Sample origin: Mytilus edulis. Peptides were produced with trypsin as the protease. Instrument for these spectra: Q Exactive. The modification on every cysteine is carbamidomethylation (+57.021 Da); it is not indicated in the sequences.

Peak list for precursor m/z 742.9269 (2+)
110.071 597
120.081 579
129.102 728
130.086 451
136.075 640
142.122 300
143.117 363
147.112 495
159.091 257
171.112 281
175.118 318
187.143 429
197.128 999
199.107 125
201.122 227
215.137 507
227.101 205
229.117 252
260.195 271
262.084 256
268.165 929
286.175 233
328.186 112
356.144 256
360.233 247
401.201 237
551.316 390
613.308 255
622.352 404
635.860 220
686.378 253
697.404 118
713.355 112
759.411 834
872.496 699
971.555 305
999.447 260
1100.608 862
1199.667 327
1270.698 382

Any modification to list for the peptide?
No, none to report.

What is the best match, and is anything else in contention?
  ITAVEVLHAYQIK - 99%

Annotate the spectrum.
b2-H2O 197.128
b3-H2O 268.165
y9 1100.608
y6 759.411
y1-H2O 129.102
y7 872.496
immonium Y 136.075
immonium H 110.071
b2 215.137
y1 147.112
y1-NH3 130.086
a2 187.143
y5 622.352
y4 551.316
y11 1270.698
internal AV-CO 143.117
y10 1199.667
y8 971.555
internal AV 171.112
y2 260.195
y12++ 686.378
internal VE 229.117
internal TAVE 401.201
b3 286.175
internal VE-CO 201.122
y11++ 635.860
internal VEV 328.186

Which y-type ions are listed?
y1, y2, y4, y5, y6, y7, y8, y9, y10, y11 and y12.

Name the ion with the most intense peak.
m/z 197.128 is labelled b2-H2O, which refers to the first 2 residues (IT), charge 1+ after loss of water.